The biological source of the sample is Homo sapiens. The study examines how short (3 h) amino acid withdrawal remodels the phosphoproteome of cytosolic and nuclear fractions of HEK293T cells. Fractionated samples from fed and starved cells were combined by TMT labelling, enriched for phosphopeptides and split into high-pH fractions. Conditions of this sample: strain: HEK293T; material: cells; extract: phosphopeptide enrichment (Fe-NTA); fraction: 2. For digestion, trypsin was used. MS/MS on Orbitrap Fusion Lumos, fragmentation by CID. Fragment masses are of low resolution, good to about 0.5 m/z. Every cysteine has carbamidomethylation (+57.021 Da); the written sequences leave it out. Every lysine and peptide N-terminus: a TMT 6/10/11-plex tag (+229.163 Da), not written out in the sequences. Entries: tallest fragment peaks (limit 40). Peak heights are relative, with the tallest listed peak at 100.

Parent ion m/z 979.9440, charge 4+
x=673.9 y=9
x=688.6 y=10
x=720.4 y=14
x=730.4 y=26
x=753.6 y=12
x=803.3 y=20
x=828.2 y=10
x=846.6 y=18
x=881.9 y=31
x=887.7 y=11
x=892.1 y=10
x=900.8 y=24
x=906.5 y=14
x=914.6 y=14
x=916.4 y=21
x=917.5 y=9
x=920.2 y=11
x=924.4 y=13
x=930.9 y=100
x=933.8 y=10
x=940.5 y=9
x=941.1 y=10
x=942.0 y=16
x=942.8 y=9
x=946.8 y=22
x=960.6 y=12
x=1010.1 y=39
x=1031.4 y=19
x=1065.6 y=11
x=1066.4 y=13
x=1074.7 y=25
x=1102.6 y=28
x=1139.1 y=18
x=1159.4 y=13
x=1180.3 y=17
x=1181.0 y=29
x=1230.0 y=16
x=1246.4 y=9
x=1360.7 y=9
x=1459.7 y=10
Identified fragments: {"y4": 720.4, "b5": 803.3, "y6": 906.5, "b6": 916.4, "b6 isotope": 917.5, "y22+++": 920.2, "b7": 1031.4, "y17-H3PO4++": 1065.6, "y8": 1102.6, "b8": 1159.4, "y19++ or y20-H3PO4++": 1230.0, "b9": 1246.4, "b10": 1360.7, "b11": 1459.7}
Candidate peptides:
* DELTDLDQSNVTEET[Phospho]PEGEEHHPVADTENK [low]
* DELTDLDQSNVT[Phospho]EETPEGEEHHPVADTENK [low]
Positional isomers that this scan does not fully resolve.
Species: Homo sapiens